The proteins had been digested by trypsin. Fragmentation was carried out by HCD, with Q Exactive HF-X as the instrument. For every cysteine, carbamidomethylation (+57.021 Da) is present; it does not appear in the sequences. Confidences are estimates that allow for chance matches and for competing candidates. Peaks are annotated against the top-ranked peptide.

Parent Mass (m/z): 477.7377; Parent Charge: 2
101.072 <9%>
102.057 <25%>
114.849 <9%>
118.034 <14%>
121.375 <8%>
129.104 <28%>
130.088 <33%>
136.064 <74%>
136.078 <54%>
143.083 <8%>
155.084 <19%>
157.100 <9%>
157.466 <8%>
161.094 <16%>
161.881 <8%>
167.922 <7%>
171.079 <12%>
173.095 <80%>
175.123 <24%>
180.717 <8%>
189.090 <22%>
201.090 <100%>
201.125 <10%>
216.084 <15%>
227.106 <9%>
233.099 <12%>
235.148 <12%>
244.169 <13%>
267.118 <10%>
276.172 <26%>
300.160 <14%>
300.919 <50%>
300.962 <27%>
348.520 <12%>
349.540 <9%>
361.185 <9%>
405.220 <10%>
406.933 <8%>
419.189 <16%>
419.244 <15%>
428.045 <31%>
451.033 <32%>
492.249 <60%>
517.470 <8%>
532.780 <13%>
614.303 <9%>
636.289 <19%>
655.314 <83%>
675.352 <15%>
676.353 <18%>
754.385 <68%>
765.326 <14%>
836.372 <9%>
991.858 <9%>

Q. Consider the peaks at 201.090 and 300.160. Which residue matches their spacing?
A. That is a gap of 99.070, so it matches valine (V) (residue mass 99.068).

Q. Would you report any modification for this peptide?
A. Nope.

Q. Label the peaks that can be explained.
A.
E immonium 102.057
Y immonium 136.078
a2 173.095
y1 175.123
b2 201.090
y2 276.172
b3 300.160
y3 405.220
y4 492.249
y5 655.314
y6 754.385

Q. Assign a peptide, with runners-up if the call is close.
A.
1. AEVYSETR [secure]

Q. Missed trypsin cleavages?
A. There are none.

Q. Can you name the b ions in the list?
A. b2 and b3.

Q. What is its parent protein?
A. Glycosyltransferase family 4 protein (CNY62_02900, A0A1D2KXV3, Brochothrix thermosphacta), residues 362 to 369.